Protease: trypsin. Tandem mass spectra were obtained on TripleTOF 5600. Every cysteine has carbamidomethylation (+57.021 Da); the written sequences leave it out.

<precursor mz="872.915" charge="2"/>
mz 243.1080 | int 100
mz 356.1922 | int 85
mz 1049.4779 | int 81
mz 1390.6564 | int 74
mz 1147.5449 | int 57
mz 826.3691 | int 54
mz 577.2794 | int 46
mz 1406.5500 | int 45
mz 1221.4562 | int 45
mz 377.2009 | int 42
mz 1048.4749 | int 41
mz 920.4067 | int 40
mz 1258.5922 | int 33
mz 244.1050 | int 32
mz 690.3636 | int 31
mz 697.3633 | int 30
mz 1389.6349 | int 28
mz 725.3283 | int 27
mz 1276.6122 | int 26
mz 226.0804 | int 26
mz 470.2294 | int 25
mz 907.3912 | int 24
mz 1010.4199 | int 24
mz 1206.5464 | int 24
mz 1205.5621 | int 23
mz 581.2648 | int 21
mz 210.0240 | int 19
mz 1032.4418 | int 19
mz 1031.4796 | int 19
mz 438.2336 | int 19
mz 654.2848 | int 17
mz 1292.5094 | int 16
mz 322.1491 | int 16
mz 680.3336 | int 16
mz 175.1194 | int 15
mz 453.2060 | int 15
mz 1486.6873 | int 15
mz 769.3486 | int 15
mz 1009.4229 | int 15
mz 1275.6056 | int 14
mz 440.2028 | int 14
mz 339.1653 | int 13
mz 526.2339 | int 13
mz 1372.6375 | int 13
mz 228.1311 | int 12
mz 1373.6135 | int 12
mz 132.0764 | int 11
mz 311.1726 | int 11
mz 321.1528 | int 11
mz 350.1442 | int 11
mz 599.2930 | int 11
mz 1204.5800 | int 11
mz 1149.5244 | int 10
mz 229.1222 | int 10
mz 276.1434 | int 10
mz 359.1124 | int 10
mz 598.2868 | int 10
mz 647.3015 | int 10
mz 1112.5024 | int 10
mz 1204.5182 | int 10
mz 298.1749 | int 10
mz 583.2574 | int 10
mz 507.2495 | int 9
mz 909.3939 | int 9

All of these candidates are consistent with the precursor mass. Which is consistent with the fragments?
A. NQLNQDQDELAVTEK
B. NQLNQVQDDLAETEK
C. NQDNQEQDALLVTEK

B. b and y ions matched: 8 for A, 13 for B and 2 for C.

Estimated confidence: 90%
Annotated peaks: 226.0804 b(2)-NH3, 228.1311 LN internal, 243.1080 b(2), 339.1653 b(3)-NH3, 356.1922 b(3), 377.2009 y(3), 453.2060 b(4)-NH3, 470.2294 b(4), 577.2794 y(5), 581.2648 b(5)-NH3, 598.2868 b(5), 680.3336 b(6)-NH3, 690.3636 y(6), 697.3633 b(6), 920.4067 y(8), 1048.4749 y(9), 1147.5449 y(10), 1258.5922 y(11)-NH3, 1275.6056 y(11), 1372.6375 y(12)-NH3, 1389.6349 y(12)